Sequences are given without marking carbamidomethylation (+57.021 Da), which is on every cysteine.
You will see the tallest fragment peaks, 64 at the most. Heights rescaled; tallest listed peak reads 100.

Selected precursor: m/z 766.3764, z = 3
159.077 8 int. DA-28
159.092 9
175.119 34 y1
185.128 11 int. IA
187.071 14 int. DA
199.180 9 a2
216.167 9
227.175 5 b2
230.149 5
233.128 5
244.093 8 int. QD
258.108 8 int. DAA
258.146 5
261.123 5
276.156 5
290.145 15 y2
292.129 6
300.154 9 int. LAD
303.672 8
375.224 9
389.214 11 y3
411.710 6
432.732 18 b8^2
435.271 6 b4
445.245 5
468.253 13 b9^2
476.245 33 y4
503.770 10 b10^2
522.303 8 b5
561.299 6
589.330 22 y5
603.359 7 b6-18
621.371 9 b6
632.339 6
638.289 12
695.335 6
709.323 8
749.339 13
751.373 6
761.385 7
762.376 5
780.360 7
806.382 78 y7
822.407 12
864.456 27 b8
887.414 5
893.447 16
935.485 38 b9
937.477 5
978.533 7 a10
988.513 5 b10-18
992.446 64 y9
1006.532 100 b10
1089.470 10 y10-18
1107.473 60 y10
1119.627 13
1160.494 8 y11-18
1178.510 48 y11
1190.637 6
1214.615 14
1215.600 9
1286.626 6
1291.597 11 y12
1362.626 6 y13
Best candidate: IIAHSVQDAALADGEGCLSVDR
Confidence: firm
PTMs: only the fixed ones | Formula: C95H157N29O35S | Backbone bonds with an ion: 16 of 21 | From protein: Peptide deformylase (def, Q8DWC2) | Protein positions: 115-136 | Observed mass: 2296.107 Da | Order taken from the database: A3-H4, Q7-D8, G14-E15, G16-C17

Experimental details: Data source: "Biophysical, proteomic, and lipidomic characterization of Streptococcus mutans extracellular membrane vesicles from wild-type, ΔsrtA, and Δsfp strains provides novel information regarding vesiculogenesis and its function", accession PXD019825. Sample from Streptococcus mutans serotype C. Sample details: material: cytoplasmic membrane; medium: Terleckyj defined medium; genotype: wild type. Protease used: trypsin. Note that the instrument was Q Exactive HF.